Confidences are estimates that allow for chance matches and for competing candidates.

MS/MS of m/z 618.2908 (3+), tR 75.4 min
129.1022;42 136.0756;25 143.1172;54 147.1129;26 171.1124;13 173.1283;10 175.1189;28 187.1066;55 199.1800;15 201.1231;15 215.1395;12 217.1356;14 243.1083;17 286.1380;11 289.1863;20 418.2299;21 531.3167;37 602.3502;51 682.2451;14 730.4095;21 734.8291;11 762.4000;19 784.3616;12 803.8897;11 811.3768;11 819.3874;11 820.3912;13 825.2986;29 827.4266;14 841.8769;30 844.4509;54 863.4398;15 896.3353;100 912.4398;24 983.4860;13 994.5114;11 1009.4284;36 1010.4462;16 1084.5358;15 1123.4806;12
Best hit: DVDGHDADAINQAIEAAK
Posterior probability: 0.90
Molecular formula: C76H121N23O31 | Matched intensity: 58% | Cleavages seen: 9 of 17 | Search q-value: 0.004 | Source protein: Transketolase (tkt, A0A9E4N6I2) | Measured neutral mass: 1851.851 Da
Matched peaks: 129.1022: y_1-H2O | 147.1129: y_1 | 187.1066: a_2 | 201.1231: y_2-NH3 | 243.1083: NQ internal | 289.1863: y_3 | 418.2299: y_4 | 531.3167: y_5 | 602.3502: y_6 | 730.4095: y_7 | 811.3768: y_16-NH3^2 | 825.2986: b_8 | 827.4266: y_8-NH3 | 844.4509: y_8 | 896.3353: b_9 | 1009.4284: b_10 | 1123.4806: b_11

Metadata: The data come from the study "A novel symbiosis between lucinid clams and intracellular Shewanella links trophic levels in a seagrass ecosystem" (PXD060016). Experimental condition: organism: Loripes orbiculatus with symbionts (Candidatus Thiodiazotropha taylori, Shewanella sp.); material: gill tissue; setting: intertidal seagrass sediment. Digested with trypsin. Fragmentation was carried out by HCD, with Q Exactive HF as the instrument.